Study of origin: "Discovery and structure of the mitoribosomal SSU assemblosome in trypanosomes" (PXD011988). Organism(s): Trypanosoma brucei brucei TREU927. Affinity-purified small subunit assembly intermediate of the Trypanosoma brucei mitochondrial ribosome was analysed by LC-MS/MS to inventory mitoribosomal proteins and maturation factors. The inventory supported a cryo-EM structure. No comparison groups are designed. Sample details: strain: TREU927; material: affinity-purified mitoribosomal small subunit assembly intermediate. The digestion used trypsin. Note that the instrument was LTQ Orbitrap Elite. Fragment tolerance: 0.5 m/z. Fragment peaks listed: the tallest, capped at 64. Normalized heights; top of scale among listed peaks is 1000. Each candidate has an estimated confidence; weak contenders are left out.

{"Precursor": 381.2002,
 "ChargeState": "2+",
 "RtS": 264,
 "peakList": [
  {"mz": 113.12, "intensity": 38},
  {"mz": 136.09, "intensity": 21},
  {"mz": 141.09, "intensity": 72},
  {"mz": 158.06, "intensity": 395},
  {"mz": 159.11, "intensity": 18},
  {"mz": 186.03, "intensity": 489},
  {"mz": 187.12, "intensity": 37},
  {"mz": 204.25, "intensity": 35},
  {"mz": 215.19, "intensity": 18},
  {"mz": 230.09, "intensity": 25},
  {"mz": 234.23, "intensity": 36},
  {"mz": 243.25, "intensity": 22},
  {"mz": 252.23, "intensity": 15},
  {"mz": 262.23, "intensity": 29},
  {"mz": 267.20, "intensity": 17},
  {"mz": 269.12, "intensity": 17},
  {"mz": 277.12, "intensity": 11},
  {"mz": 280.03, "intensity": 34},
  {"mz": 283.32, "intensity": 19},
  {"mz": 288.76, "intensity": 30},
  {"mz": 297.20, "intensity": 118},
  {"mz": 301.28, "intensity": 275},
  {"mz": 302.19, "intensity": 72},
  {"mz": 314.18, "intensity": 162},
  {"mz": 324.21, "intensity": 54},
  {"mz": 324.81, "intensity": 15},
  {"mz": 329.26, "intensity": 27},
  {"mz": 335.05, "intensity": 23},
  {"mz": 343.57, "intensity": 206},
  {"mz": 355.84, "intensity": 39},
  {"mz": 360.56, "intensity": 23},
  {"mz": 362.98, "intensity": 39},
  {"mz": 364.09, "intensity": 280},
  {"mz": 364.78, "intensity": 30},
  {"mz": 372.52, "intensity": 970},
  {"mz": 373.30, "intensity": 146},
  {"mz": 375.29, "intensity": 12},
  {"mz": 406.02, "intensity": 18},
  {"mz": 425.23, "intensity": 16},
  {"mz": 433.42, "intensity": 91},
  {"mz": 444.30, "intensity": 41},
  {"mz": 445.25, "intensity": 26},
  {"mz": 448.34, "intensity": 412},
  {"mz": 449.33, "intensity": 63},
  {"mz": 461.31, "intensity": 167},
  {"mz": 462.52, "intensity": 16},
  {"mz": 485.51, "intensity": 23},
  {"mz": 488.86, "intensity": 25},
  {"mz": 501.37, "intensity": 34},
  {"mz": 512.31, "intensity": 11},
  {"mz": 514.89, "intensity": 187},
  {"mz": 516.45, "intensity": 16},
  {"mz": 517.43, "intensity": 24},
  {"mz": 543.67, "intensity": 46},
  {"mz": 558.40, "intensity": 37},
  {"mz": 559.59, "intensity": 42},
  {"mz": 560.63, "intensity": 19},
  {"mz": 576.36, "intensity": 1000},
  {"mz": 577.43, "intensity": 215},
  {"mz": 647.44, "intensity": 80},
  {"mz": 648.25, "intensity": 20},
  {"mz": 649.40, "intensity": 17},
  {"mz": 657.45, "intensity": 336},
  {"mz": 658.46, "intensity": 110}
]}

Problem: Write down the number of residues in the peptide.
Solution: The peptide is 7 residues long.

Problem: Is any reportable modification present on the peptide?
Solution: None to report.

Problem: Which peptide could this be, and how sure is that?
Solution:
#1 NAQFPGK 99%

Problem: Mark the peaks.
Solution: 204.25 is y2, 301.28 is y3, 448.34 is y4, 576.36 is y5, 288.76 is y5++, 647.44 is y6, 324.21 is y6++, 186.03 is b2, 314.18 is b3, 461.31 is b4, 297.20 is b3-NH3, 444.30 is b4-NH3, 158.06 is a2, 372.52 is precursor-H2O++, 449.33 is y4 M+1, 577.43 is y5 M+1, 648.25 is y6 M+1